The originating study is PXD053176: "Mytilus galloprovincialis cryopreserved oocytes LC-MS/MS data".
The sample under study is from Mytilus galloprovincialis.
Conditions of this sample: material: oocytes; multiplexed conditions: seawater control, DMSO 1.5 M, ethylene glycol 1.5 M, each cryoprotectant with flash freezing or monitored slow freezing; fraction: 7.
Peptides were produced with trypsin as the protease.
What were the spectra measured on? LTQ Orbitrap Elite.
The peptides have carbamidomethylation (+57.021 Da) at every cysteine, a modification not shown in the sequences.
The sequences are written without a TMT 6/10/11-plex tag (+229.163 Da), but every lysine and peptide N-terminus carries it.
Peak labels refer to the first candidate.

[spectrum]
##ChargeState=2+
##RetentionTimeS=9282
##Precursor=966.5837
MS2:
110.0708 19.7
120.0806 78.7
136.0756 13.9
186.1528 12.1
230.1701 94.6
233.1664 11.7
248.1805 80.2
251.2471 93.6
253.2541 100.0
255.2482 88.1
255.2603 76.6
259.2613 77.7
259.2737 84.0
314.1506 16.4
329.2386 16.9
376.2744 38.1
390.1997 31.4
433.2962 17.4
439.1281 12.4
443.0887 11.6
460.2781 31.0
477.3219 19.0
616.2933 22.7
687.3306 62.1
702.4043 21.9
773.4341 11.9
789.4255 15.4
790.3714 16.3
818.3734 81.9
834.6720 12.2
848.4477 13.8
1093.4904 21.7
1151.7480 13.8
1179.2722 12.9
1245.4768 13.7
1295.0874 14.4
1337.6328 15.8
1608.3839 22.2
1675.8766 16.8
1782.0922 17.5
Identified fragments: y(1) +K at 376.27, y(2) +T at 477.32, b(1) +V at 329.24, b(2) +M at 460.28, b(4) +IE at 702.40, b(5) +A at 773.43, cleaved tag at 230.17
Call: VMIEAGQGLITITK, probability 90%
Mods: only the fixed ones
Precursor error: -0.1 ppm
Matched intensity: 16%
Backbone bonds with an ion: 6 of 13
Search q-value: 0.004
From protein: Dipeptidyl-peptidase III (MGAL_10B063171, A0A8B6BUP9)
Residues: 33-46
Precursor neutral mass: 1931.153 Da